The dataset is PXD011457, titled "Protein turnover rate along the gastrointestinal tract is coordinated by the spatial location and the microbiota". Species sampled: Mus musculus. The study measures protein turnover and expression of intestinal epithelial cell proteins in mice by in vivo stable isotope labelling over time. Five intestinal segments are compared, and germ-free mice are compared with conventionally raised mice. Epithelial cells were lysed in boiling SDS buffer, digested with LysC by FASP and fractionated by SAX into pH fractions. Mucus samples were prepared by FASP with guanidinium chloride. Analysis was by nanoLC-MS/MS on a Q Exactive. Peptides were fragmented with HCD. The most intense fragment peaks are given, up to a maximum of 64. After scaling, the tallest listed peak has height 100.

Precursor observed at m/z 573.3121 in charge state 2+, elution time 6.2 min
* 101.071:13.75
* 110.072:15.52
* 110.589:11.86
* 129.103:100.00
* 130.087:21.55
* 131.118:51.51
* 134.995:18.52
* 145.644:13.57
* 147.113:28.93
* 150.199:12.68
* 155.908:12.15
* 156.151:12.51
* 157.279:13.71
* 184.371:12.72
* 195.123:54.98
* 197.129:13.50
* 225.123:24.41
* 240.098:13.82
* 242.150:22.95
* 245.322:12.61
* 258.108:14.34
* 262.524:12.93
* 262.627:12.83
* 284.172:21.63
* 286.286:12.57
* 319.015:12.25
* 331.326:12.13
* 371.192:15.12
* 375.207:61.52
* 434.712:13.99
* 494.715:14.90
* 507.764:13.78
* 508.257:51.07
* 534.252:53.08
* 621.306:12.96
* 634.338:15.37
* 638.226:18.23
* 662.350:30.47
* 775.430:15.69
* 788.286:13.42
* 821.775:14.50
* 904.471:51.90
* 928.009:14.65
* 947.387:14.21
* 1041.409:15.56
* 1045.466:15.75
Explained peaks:
147.113: y1
534.252: y5
662.350: y6
775.430: y7
904.471: y8
242.150: b2
371.192: b3
129.103: y1-18
130.087: y1-17
507.764: y9-18(2+)
508.257: y9-17(2+)
225.123: b2-17
101.071: immonium Q
Sequence: IQELKGSQDK
Chance of being right: 0.99
Molecular formula: C48H84N14O18 | Calculated monoisotopic mass: 1144.6088 Da | Mass error: +0.7 ppm